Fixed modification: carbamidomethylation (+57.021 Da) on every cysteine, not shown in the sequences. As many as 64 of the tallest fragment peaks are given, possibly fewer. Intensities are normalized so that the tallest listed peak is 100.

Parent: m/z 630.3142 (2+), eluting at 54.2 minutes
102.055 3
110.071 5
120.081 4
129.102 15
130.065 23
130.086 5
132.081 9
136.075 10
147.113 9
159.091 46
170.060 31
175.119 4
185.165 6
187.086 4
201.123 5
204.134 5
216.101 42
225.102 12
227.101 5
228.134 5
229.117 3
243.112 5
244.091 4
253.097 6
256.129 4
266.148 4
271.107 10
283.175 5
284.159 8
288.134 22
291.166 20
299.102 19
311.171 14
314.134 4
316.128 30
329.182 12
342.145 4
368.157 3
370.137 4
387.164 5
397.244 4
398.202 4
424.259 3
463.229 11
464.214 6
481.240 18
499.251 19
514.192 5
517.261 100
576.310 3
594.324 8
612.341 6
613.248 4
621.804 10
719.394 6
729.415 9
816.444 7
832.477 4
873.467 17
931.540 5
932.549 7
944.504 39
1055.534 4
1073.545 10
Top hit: WEAGSVLPESGK
Probability correct: 99%
Theoretical neutral mass: 1258.6194 Da
Backbone bonds with an ion: 9 of 11
Protein match: Uncharacterized protein (PBR_2691, D8DX68)
Matched peaks:
102.055 3 Imm-E
110.071 5 ?
120.081 4 ?
129.102 15 y1-H2O
130.065 23 ?
130.086 5 y1-NH3
132.081 9 ?
136.075 10 ?
147.113 9 y1
159.091 46 Imm-W
170.060 31 ?
175.119 4 ?
185.165 6 ?
187.086 4 ?
201.123 5 ?
204.134 5 y2
216.101 42 ?
225.102 12 ?
227.101 5 int(PE)
228.134 5 ?
229.117 3 ?
243.112 5 ?
244.091 4 ?
253.097 6 ?
256.129 4 ?
266.148 4 ?
271.107 10 ?
283.175 5 ?
284.159 8 ?
288.134 22 a2
291.166 20 y3
299.102 19 ?
311.171 14 ?
314.134 4 int(PES)
316.128 30 b2
329.182 12 ?
342.145 4 ?
368.157 3 ?
370.137 4 ?
387.164 5 b3
397.244 4 int(SVLP)
398.202 4 ?
424.259 3 ?
463.229 11 ?
464.214 6 ?
481.240 18 ?
499.251 19 y5-H2O
514.192 5 ?
517.261 100 y5
576.310 3 ?
594.324 8 ?
612.341 6 ?
613.248 4 ?
621.804 10 precursor-NH3^2+
719.394 6 ?
729.415 9 y7
816.444 7 y8
832.477 4 ?
873.467 17 y9
931.540 5 ?
932.549 7 ?
944.504 39 y10
1055.534 4 y11-H2O
1073.545 10 y11

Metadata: The sample derives from Segatella baroniae B14. Sample conditions: strain: B14; material: cells; medium: M2-B. The proteins had been digested by trypsin. The spectra come from Q Exactive HF, and fragmentation was by HCD.